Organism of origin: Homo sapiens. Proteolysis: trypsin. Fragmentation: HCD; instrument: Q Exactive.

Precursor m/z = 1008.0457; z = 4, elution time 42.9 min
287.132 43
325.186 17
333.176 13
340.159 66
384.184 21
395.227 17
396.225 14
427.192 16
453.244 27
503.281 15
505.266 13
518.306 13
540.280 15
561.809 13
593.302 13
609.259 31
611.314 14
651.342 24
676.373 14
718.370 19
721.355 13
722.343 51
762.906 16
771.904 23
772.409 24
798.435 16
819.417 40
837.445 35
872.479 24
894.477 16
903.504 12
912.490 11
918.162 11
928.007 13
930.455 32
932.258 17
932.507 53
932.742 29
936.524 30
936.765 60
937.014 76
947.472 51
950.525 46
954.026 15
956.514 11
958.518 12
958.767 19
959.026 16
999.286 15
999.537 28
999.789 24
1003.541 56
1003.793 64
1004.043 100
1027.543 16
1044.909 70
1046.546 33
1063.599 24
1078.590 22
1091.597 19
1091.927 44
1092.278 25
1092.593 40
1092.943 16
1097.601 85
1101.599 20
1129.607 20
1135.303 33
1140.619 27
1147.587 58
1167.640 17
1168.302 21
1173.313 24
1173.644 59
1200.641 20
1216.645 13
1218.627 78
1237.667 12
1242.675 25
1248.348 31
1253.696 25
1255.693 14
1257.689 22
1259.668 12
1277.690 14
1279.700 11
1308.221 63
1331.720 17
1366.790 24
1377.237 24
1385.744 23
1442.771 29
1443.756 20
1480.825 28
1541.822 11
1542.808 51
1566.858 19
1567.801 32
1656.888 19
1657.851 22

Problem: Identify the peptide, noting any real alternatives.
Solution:
1. QASPQNLGTPGLLHPQTSPLLHSLVGQH[Carbamidomethyl]ILSVQQFTK	0.90

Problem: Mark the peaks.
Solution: b3 (287.132), internal PQN (340.159), b4 (384.184), y3 (395.227), internal SPQN (427.192), internal PQNL (453.244), y4-H2O (505.266), internal PGLLH (518.306), b6-NH3 (609.259), internal PQNLGT (611.314), y5 (651.342), b7-H2O (721.355), b7-NH3 (722.343), y13-NH3(2+) (762.906), y7-H2O (819.417), y7 (837.445), y23(3+) (872.479), y24(3+) (918.162), y8-H2O (932.507), y8 (950.525), prec-H2O(4+) (1003.541), prec-NH3(4+) (1003.793), prec-NH3(4+) M+1 (1004.043), y28(3+) (1044.909), y9 (1063.599), y29(3+) (1078.590), y19-H2O(2+) (1092.593), y30(3+) (1097.601), y19(2+) (1101.599), y31(3+) (1135.303), b12-NH3 (1147.587), y32(3+) (1173.313), y32(3+) M+1 (1173.644), y34(3+) (1248.348), y10 (1257.689), y22(2+) (1259.668), b13 (1277.690), y23(2+) (1308.221), y11 (1385.744), y12 (1442.771), y26-H2O(2+) (1480.825), y13 (1541.822), y28(2+) (1566.858)

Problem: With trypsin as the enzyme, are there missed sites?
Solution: Zero missed sites.

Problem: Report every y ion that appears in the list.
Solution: y3, y5, y7, y8, y9, y10, y11, y12, y13, y19, y22, y23, y24, y28, y29, y30, y31, y32 and y34.

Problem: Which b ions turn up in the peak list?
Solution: b3, b4 and b13.